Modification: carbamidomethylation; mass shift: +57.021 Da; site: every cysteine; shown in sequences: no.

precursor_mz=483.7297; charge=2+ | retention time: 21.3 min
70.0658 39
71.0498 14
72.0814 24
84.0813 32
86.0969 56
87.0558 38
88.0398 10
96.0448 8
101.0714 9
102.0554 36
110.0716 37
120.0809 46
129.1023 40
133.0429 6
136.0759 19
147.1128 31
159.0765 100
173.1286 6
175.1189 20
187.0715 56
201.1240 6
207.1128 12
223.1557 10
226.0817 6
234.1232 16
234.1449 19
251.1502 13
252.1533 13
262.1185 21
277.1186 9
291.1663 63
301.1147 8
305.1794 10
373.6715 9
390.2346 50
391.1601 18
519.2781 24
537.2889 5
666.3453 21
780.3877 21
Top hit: GENFEVGSK
Assignment confidence: almost certain
Chemical formula: C41H63N11O16 | Theoretical neutral mass: 965.4454 Da | Bond coverage: 7 of 8 | Order not fixed by the main ion series: G1-E2
Fragment annotation: 159.0765 [a2] | 291.1663 [y3] | 187.0715 [b2] | 390.2346 [y4] | 120.0809 [Imm-F] | 129.1023 [y1-18] | 87.0558 [Imm-N] | 102.0554 [Imm-E] | 84.0813 [Imm-K-17] | 147.1128 [y1] | 519.2781 [y5] | 72.0814 [Imm-V] | 780.3877 [y7] | 666.3453 [y6] | 262.1185 [int. NF] | 234.1449 [y2] | 391.1601 [int. ENF] | 234.1232 [int. NF-28] | 277.1186 [int. FE] | 301.1147 [b3]

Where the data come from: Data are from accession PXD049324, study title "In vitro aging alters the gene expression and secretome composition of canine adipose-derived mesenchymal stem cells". Organism: Canis lupus familiaris. Recorded for this sample: strain: adipose-derived mesenchymal stem cells; material: secretome (conditioned culture medium); health: healthy donor; medium: serum-free DMEM low glucose, 48 h; extract: TCA/deoxycholate protein precipitation, trypsin digest. Digest: trypsin. The experiment used Q Exactive Plus as its mass spectrometer.